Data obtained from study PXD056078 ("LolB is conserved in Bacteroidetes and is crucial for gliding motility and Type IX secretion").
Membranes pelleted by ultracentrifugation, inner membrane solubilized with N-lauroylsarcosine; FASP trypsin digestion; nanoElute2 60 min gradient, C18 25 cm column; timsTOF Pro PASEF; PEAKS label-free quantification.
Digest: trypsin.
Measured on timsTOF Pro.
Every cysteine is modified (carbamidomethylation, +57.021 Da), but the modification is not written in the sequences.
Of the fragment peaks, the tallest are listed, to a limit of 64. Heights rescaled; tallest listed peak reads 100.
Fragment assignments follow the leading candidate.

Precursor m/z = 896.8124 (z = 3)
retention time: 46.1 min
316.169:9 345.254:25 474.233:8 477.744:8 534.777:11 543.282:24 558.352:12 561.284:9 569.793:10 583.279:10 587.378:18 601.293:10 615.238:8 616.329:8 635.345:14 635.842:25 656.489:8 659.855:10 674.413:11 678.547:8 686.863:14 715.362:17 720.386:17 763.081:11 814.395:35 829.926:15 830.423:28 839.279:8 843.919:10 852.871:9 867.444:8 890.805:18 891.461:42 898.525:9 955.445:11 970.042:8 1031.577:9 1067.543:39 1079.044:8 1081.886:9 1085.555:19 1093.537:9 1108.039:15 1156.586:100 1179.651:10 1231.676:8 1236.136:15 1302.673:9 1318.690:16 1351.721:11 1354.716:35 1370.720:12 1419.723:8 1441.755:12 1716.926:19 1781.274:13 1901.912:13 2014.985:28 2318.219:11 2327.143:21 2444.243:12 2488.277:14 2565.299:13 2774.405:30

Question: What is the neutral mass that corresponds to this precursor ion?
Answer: The calculation (m/z − 1.00728) × 3 returns 2687.415 Da.

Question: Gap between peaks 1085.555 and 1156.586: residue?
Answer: For a gap of 71.031, the match is alanine (A), with residue mass 71.037.

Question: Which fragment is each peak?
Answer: 345.254 [y3], 583.279 [b7-H2O], 587.378 [y5], 601.293 [b7], 616.329 [y11²⁺], 659.855 [y12²⁺], 674.413 [y6], 814.395 [b9], 890.805 [precursor-H2O³⁺], 898.525 [y8-H2O], 955.445 [b11-NH3], 1067.543 [b12-H2O], 1085.555 [b12], 1156.586 [b13], 1231.676 [y11], 1236.136 [y25-NH3²⁺], 1318.690 [y12], 1370.720 [b15], 1419.723 [y13], 1716.926 [y16], 1901.912 [b20], 2014.985 [b21], 2327.143 [b24-NH3], 2488.277 [y25]

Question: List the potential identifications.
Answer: TVNGGTANVGTIALTSNSNELSEIVVK (0.99)

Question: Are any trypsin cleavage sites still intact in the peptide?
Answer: No missed cleavages.